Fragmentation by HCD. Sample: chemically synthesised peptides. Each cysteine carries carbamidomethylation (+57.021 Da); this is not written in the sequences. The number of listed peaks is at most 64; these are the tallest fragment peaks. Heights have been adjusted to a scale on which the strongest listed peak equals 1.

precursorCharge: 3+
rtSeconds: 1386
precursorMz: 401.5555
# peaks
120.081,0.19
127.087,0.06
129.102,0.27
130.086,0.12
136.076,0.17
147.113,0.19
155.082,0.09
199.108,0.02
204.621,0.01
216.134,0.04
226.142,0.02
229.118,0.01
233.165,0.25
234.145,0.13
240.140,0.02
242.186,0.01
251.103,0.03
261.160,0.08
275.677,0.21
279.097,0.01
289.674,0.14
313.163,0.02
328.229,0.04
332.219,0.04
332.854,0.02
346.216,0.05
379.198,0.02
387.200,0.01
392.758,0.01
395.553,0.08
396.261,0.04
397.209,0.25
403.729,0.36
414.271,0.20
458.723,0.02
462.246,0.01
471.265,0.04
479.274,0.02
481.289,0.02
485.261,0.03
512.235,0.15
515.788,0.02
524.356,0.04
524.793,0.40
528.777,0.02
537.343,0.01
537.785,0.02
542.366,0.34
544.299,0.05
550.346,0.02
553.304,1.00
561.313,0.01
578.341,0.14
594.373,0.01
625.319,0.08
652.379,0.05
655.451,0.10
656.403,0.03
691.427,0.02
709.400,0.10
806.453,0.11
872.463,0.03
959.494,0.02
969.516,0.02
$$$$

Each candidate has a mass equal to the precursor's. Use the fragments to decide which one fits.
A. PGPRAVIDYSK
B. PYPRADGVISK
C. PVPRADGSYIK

Candidate A.

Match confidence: secure, 99%
Assigned peaks:
a2: 127.087
y1-H2O: 129.102
y1-NH3: 130.086
imm. Y: 136.076
y1: 147.113
b2: 155.082
y3^2: 199.108
b4^2: 204.621
y2-H2O: 216.134
int(ID): 229.118
y2: 234.145
b5^2: 240.140
int(YS): 251.103
int(DY): 279.097
b6^2: 289.674
y5^2: 313.163
b7^2: 346.216
y3-H2O: 379.198
precursor-H2O^3: 395.553
y3: 397.209
b8^2: 403.729
b5-NH3: 462.246
b5: 479.274
b9^2: 485.261
y4: 512.235
y9-H2O^2: 515.788
y9^2: 524.793
b10^2: 528.777
y10-H2O^2: 544.299
a6: 550.346
y10^2: 553.304
b6-NH3: 561.313
b6: 578.341
y5: 625.319
int(PRAVID): 652.379
b7: 691.427
b8: 806.453
b9: 969.516